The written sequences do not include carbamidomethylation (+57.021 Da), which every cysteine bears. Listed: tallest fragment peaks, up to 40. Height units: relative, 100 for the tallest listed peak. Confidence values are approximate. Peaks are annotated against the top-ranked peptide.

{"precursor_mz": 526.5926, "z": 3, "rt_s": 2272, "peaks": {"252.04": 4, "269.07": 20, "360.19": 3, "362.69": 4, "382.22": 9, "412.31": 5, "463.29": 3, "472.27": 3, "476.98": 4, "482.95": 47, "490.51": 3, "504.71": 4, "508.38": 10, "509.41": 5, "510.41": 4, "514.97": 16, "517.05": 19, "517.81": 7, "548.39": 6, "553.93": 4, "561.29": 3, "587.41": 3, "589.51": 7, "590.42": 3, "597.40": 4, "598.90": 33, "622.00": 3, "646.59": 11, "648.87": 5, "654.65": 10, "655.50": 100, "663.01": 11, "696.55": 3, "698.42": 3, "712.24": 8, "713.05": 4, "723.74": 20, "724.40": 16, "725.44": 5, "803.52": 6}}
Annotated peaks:
472.27 → y4
587.41 → y5 +D
724.40 → y6 +H
362.69 → y6++
548.39 → y9++ +NQE
598.90 → y10++ +T
655.50 → y11++ +I
723.74 → y12++ +H
269.07 → b2 +MH
382.22 → b3 +I
597.40 → b5 +TN
553.93 → b9++
589.51 → b10++ +A
663.01 → b11++ +F
712.24 → b12++ +V
646.59 → y11-H2O++
Possible identities:
1) MHITNQEHDAFVK(+8.01) | very high, 99%
PTMs: a heavy SILAC label on K13
Molecular formula: C62[13C]6H104N18[15N]2O21S
Precursor error: +0.8 ppm
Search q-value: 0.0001
Precursor neutral mass: 1576.756 Da
Order not fixed by the main ion series: Q6-E7

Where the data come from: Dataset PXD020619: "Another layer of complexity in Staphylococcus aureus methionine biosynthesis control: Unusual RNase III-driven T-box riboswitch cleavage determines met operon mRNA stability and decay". The sample was taken from Staphylococcus aureus subsp. aureus str. Newman. The digest was prepared with trypsin. The fragments were produced by CID. Fragment masses are of low resolution, good to about 0.5 m/z.